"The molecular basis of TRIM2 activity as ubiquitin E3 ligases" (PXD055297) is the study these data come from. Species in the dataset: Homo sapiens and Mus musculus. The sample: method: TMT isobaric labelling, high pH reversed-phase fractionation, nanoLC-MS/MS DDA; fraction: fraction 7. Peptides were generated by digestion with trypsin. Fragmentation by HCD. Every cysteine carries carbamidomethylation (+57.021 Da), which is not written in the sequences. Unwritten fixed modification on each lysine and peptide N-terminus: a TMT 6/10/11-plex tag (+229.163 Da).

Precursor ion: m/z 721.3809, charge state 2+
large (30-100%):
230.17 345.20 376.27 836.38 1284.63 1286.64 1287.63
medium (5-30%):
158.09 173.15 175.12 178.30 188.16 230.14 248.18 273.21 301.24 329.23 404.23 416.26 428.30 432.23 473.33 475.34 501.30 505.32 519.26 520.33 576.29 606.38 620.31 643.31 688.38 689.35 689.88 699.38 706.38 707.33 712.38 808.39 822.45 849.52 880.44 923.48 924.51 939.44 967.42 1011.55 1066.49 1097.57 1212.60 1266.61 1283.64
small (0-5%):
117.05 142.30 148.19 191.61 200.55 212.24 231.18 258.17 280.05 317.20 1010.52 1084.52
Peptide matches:
1. DSSTSEMVK (prob. 0.99)
Modified residues: only the fixed ones
Mass error: -4.4 ppm
Explained intensity: 45%
Backbone bonds with an ion: 7 of 8
Taxon: Mus musculus
Measured neutral mass: 1440.747 Da
Peak labels: 230.17 intact tag, 317.20 a1, 345.20 b1, 376.27 y1, 432.23 b2, 475.34 y2, 519.26 b3, 606.38 y3, 620.31 b4, 712.38 precursor-H2O++, 808.39 a6, 822.45 y5, 836.38 b6, 967.42 b7, 1066.49 b8, 1097.57 y8